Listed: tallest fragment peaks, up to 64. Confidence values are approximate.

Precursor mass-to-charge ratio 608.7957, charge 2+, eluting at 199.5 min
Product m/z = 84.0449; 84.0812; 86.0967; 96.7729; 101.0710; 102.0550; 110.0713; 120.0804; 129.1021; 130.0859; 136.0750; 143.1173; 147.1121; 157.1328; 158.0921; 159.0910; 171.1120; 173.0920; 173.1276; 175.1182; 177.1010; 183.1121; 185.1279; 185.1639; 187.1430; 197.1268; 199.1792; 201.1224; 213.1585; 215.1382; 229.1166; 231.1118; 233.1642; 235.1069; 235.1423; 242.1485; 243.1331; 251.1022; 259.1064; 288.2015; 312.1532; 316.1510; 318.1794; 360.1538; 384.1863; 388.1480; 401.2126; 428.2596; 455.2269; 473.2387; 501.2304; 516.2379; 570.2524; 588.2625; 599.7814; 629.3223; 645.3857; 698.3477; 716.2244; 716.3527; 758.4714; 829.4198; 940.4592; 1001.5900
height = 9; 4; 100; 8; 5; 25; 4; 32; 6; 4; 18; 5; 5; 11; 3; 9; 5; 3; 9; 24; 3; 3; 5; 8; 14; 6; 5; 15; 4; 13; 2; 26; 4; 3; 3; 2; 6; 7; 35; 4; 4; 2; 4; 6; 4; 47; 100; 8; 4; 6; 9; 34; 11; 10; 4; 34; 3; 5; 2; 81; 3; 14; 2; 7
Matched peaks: 175.1182 y(1) | 401.2126 y(3) | 516.2379 y(4) | 629.3223 y(5) | 716.3527 y(6) | 259.1064 b(2) | 388.1480 b(3) | 501.2304 b(4) | 588.2625 b(5) | 158.0921 y(1)-NH3 | 384.1863 y(3)-NH3 | 698.3477 y(6)-H2O | 940.4592 y(8)-H2O | 570.2524 b(5)-H2O | 84.0449 a(1) | 231.1118 a(2) | 360.1538 a(3) | 473.2387 a(4) | 599.7814 parent-H2O^2+ | 173.1276 internal LS-CO | 183.1121 internal LS-H2O | 201.1224 internal LS | 215.1382 internal EL-CO | 229.1166 internal LD | 243.1331 internal EL | 316.1510 internal SLD | 86.0967 L/I immonium | 101.0710 Q immonium | 102.0550 E immonium | 120.0804 F immonium
Top hit: [Gln->pyro-Glu]-QFELSLDPER
Certainty: 99%
Chemical formula: C54H81N13O19
Calculated mass: 1215.5772 Da
Precursor error: -0.3 ppm
Measured neutral mass: 1215.577 Da

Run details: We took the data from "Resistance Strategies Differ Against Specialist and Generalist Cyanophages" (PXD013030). Recorded for this sample: organism: Synechococcus; treatment: cyanophage infection. Cleavage enzyme: trypsin. Fragmentation by HCD; spectra measured on Q Exactive.